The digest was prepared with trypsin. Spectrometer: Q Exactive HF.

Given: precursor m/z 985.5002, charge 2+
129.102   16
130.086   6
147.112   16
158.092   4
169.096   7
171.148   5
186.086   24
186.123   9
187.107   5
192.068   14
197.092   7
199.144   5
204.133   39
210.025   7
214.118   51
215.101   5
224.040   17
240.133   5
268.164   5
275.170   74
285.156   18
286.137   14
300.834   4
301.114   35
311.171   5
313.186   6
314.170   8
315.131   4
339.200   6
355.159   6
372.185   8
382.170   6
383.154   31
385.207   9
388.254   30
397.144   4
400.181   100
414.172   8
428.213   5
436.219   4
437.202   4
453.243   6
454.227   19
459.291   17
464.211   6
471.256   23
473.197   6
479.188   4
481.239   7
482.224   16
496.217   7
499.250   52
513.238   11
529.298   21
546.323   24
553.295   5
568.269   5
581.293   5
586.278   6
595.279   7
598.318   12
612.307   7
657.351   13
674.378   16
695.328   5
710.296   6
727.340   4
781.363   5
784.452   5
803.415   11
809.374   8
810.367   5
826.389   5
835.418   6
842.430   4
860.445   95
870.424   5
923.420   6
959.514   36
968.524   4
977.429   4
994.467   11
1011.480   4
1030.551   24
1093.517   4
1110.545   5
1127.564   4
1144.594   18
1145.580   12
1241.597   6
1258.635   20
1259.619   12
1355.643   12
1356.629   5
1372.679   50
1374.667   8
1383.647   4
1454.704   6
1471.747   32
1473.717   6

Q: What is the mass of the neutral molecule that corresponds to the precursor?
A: Take the m/z, subtract 1.00728, multiply what remains by 2, and you get 1968.986 Da.

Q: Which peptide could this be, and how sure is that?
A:
1. VNADVVNNNAVGEQSAIAGK [98%]

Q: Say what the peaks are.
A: 400.18: b4, 860.45: y9, 275.17: y3, 499.25: b5, 214.12: b2, 1372.68: y14, 204.13: y2, 959.51: y10, 301.11: NAD internal, 1471.75: y15, 383.15: b4-NH3, 388.25: y4, 546.32: y6, 186.09: NA internal, 1030.55: y11, 471.26: y10-H2O++, 529.30: y6-NH3, 1258.64: y13, 285.16: b3, 1144.59: y12, 459.29: y5, 147.11: y1, 482.22: b5-NH3, 674.38: y7, 129.10: y1-H2O, 286.14: ADV internal, 657.35: y7-NH3, 1355.64: y14-NH3, 598.32: b6, 803.42: y8, 385.21: ADVV internal, 186.12: a2, 372.19: a4, 414.17: NNNA internal, 809.37: b8-NH3, 314.17: DVV internal, 197.09: b2-NH3, 481.24: b5-H2O, 313.19: VVN internal, 382.17: b4-H2O, 923.42: b9-NH3, 1241.60: y13-NH3, 130.09: y1-NH3, 187.11: y2-NH3, 428.21: DVVN internal, 215.10: DV internal, 695.33: b7-NH3, 870.42: y18-NH3++, 199.14: VV internal, 1110.55: b11, 171.15: VV-CO internal, 581.29: b6-NH3, 842.43: y9-H2O, 1011.48: b10, 158.09: NA-CO internal, 1093.52: b11-NH3, 1127.56: y12-NH3, 315.13: GEQ internal

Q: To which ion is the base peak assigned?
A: m/z: 400.181 | Ion: b4 | Description: the first 4 residues (VNAD), charge 1+

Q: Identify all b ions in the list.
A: b2, b3, b4, b5, b6, b10 and b11.

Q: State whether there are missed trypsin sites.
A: The peptide contains none.

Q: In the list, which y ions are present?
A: y1, y2, y3, y4, y5, y6, y7, y8, y9, y10, y11, y12, y13, y14 and y15.